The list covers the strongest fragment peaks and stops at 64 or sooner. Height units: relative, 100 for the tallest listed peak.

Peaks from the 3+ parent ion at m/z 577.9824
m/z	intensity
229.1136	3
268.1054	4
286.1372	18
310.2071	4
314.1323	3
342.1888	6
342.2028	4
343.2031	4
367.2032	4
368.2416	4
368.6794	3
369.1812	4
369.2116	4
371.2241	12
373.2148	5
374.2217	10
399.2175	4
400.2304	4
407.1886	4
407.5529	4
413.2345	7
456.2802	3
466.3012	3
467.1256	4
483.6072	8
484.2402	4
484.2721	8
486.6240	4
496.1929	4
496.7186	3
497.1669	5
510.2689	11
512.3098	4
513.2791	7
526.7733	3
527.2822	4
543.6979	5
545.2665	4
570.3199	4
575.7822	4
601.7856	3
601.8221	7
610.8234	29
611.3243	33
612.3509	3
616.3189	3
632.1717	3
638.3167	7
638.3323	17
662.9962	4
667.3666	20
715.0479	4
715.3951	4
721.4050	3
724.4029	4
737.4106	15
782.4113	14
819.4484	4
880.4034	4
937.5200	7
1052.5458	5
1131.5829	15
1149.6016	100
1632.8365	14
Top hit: VADLLAPDTVVQHPTR
Est. probability: 0.99
Chemical formula: C76H126N22O24 | Error: -3.6 ppm | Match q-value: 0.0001 | Source protein: Dioxygenase (CCNA_03053, A0A0H3CAM4) | Residues: 91-106
Marked peaks:
- y10, 1149.6016
- y11^2+ isotope, 611.3243
- y11^2+, 610.8234
- y12^2+, 667.3666
- b3, 286.1372
- y5, 638.3323
- y6, 737.4106
- y10-H2O, 1131.5829
- y4, 510.2689
- y11-H2O^2+, 601.8221
- y8, 937.5200
- y3, 373.2148
- y9, 1052.5458
- internal DLL, 342.2028
- y7-NH3, 819.4484
- y6^2+, 369.2116
- b4, 399.2175
- b5, 512.3098
- y13-NH3^2+, 715.3951
- internal PDT, 314.1323
- y9^2+, 526.7733

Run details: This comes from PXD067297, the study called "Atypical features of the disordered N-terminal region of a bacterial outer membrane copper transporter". Taxonomy: Caulobacter vibrioides NA1000. Cleavage enzyme: trypsin. Measurements were performed with timsTOF Pro as the instrument.